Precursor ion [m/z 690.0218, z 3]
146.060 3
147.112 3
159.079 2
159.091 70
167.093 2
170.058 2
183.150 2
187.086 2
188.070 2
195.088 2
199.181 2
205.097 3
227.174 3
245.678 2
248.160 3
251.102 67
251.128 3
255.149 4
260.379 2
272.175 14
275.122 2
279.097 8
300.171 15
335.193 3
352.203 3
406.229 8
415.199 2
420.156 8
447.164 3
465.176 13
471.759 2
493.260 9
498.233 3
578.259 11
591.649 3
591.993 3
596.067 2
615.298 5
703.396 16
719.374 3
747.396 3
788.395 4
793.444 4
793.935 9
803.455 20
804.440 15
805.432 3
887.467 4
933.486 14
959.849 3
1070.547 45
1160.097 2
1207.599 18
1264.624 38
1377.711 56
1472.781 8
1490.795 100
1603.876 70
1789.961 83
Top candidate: N(deam)YWLLIGHHETPLSASTK (90%)
Molecular formula: C95H142N24O28; Bond coverage: 13 of 17; Protein match: Serine/threonine-protein kinase/endoribonuclease IRE1 (ERN1, O75460); Precursor neutral mass: 2067.044 Da; Stretches of unproven order: N1-Y2, I6-G7, E10-T11, P12-L13
Labelled peaks:
m/z 1490.795: y14
m/z 1789.961: y16
m/z 159.091: y3-H2O(2+)
m/z 1603.876: y15
m/z 251.102: a2
m/z 1377.711: y13
m/z 1070.547: y10
m/z 1207.599: y11
m/z 703.396: y7
m/z 300.171: internal WL
m/z 272.175: internal WL-CO
m/z 933.486: y9
m/z 465.176: b3
m/z 578.259: b4
m/z 493.260: y5
m/z 793.935: y15-NH3(2+)
m/z 1472.781: y14-H2O
m/z 406.229: y4
m/z 279.097: b2
m/z 788.395: b13(2+)
m/z 793.444: y15-H2O(2+)
m/z 352.203: y7(2+)
m/z 248.160: y2
m/z 147.112: y1
m/z 335.193: y3
m/z 447.164: b3-H2O
m/z 227.174: internal LL
m/z 199.181: internal LL-CO
m/z 275.122: internal HH
m/z 195.088: internal GH
m/z 167.093: internal GH-CO

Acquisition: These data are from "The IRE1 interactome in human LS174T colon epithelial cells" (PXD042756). Species sampled: Homo sapiens. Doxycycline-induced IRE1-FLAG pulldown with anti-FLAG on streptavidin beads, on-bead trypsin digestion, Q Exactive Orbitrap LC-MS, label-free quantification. enzyme=trypsin. Measurements were performed with Q Exactive as the instrument. Note that fragments of known charge are reported as if singly charged.